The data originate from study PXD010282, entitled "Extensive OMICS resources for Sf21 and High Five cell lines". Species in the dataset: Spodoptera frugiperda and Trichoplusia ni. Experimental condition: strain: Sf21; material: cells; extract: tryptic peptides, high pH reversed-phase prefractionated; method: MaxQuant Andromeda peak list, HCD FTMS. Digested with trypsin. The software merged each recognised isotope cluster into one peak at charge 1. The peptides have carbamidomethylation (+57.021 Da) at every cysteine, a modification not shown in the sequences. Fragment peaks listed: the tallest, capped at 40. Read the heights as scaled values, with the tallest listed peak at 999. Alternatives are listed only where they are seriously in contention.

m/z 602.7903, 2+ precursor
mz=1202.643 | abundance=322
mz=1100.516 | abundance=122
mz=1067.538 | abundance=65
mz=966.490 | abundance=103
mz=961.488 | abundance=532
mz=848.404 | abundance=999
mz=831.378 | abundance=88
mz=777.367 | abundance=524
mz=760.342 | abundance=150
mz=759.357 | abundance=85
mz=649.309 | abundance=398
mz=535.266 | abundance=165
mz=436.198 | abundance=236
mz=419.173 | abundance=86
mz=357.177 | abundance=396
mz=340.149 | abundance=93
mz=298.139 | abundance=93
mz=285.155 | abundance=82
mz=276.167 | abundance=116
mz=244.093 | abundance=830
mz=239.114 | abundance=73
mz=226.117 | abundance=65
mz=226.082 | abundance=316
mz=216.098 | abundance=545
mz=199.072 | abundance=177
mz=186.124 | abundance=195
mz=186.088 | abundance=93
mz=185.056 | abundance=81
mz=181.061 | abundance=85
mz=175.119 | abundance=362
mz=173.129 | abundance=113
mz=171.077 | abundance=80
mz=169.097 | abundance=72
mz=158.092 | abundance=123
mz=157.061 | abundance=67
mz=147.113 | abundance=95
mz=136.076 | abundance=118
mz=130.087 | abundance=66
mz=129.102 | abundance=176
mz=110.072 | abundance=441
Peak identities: 175.12 y1, 276.17 y2, 436.20 y3, 535.27 y4, 649.31 y5, 777.37 y6, 848.40 y7, 961.49 y8, 244.09 b2, 357.18 b3, 158.09 y1-NH3, 419.17 y3-NH3, 759.36 y6-H2O, 760.34 y6-NH3, 831.38 y7-NH3, 226.08 b2-H2O, 340.15 b3-NH3, 216.10 a2
Assignment: NELAQNVCTR
Match confidence: 99%
Alternatives: n/a
Chemical formula: C47H81N17O18S
Calculated mass: 1203.5666 Da
Precursor mass error: -0.5 ppm
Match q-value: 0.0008
Order not fixed by the main ion series: N1-E2